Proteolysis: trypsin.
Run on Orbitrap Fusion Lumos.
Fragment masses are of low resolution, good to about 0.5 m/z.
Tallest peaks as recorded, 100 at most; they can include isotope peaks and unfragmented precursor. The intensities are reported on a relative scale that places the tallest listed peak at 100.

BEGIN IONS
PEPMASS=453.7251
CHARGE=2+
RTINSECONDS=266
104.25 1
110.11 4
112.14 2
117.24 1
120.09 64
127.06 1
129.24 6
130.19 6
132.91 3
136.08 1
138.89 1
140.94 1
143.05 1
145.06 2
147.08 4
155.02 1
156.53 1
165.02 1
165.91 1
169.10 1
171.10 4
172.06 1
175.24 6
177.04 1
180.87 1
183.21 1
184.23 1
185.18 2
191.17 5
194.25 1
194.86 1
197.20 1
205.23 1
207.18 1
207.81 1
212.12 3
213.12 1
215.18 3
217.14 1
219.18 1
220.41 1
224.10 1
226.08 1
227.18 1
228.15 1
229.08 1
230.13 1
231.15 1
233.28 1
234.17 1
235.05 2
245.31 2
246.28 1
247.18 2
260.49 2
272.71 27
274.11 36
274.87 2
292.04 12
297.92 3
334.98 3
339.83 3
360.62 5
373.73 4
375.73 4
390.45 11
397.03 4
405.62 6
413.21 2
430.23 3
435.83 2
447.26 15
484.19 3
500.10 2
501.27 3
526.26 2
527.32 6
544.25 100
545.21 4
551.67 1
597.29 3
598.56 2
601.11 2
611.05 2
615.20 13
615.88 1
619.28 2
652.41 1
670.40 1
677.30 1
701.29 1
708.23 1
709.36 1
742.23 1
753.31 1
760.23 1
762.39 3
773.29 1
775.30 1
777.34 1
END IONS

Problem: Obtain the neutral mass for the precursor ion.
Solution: Computed: 905.436 Da. Method: (m/z − 1.00728) × 2.

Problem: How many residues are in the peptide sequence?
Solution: It contains 10 residues.

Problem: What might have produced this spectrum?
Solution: GSFAPGGASR [0.99]

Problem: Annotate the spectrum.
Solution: 175.24: y1, 390.45: y4, 447.26: y5, 544.25: y6, 272.71: y6(2+), 615.20: y7, 762.39: y8, 292.04: b3, 430.23: y5-17, 526.26: y6-18, 527.32: y6-17, 597.29: y7-18, 274.11: b3-18, 120.09: imm. F, 545.21: y6 13C

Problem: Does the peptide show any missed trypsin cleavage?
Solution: There are none.

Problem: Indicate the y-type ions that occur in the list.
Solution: y1, y4, y5, y6, y7 and y8.